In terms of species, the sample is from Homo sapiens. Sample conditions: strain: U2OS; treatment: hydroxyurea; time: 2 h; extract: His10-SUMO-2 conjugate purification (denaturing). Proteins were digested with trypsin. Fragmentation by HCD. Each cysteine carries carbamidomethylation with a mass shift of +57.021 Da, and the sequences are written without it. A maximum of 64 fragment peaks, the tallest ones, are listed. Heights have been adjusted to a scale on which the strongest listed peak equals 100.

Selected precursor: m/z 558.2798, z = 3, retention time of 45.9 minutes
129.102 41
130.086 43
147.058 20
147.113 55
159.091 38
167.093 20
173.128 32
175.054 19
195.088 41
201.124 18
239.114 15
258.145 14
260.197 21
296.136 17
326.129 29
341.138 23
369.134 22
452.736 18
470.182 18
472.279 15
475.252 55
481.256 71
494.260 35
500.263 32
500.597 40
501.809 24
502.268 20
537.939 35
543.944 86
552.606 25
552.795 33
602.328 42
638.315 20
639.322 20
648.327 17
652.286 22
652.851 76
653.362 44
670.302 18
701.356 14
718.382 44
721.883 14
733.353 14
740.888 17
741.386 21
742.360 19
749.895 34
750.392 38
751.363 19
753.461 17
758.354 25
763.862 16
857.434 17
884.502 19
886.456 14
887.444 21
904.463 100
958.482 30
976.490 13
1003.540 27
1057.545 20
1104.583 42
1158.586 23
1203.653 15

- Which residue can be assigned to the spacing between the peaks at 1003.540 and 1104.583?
  The interval measures 101.043 and matches threonine (T), residue mass 101.048.

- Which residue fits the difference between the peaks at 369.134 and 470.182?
  Spacing 101.048 -> threonine (T), residue mass 101.048.

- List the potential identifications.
  #1 (+43.01)-MGHTVTVWNRTAEK (prob. 0.99)

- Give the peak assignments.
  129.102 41 y1-H2O
130.086 43 y1-NH3
147.058 20 a1
147.113 55 y1
159.091 38 immonium W
167.093 20 int. GH-CO
173.128 32 int. TV-CO
175.054 19 b1
195.088 41 int. GH
201.124 18 int. TV
239.114 15 int. HT
258.145 14 y2-H2O
260.197 21 ?
296.136 17 int. GHT
326.129 29 ?
341.138 23 a3
369.134 22 b3
452.736 18 y7++
470.182 18 b4
472.279 15 ?
475.252 55 ?
481.256 71 y12+++
494.260 35 ?
500.263 32 y13+++
500.597 40 y13+++ 13C
501.809 24 ?
502.268 20 y8++
537.939 35 ?
543.944 86 ?
552.606 25 precursor-NH3+++
552.795 33 y9++
602.328 42 y10++
638.315 20 ?
639.322 20 ?
648.327 17 ?
652.286 22 b6-H2O
652.851 76 y11++
653.362 44 ?
670.302 18 b6
701.356 14 y6-NH3
718.382 44 y6
721.883 14 ?
733.353 14 ?
740.888 17 y13-H2O++
741.386 21 y13-NH3++
742.360 19 ?
749.895 34 y13++
750.392 38 y13++ 13C
751.363 19 ?
753.461 17 ?
758.354 25 ?
763.862 16 b13++
857.434 17 ?
884.502 19 ?
886.456 14 y7-H2O
887.444 21 y7-NH3
904.463 100 y7
958.482 30 ?
976.490 13 ?
1003.540 27 y8
1057.545 20 ?
1104.583 42 y9
1158.586 23 ?
1203.653 15 y10